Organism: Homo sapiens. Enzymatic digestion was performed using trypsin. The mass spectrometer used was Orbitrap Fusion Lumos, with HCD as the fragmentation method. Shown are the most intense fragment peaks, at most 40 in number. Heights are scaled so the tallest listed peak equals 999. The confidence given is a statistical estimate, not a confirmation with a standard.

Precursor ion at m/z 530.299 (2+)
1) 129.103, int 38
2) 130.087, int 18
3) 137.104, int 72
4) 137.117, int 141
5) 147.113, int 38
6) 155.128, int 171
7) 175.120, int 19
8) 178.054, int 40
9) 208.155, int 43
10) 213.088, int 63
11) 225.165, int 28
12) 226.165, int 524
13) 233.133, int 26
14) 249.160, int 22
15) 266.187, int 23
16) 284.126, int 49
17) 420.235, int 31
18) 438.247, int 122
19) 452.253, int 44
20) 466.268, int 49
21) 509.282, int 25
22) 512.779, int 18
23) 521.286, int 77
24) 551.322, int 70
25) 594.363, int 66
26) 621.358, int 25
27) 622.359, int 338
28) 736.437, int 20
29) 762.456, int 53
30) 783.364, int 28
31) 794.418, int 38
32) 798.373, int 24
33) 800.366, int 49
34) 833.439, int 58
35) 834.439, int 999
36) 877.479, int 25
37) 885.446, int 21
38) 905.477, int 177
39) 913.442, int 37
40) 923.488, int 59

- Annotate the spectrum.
  y1 +K[Label:13C(6)15N(2)] 155.128 | y2 +A 226.165 | y4 +PD 438.247 | y5 +A 509.282 | y8 +GEV 794.418 | b2 +VR[Label:13C(6)15N(4)] 266.187 | b4 +GE 452.253 | b5 +V 551.322 | b6 +A 622.359 | b8 +PD 834.439 | b9 +A 905.477 | y1-H2O 137.117 | y2-H2O 208.155 | y4-H2O 420.235 | b2-NH3 249.160 | a6 594.363 | a9 877.479 | internal-PD 213.088 | internal-APD 284.126

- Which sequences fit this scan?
  VR[Label:13C(6)15N(4)]GEVAPDAK[Label:13C(6)15N(2)], probability 99%

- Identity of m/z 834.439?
  m/z 834.439 represents b8, namely the first 8 residues (VRGEVAPD), charge 1+.

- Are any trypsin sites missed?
  Missed sites: 0.

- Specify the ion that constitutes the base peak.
  mz=834.439; ion=b8; description=the first 8 residues (VRGEVAPD), charge 1+

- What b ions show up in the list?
  b2, b4, b5, b6, b8 and b9.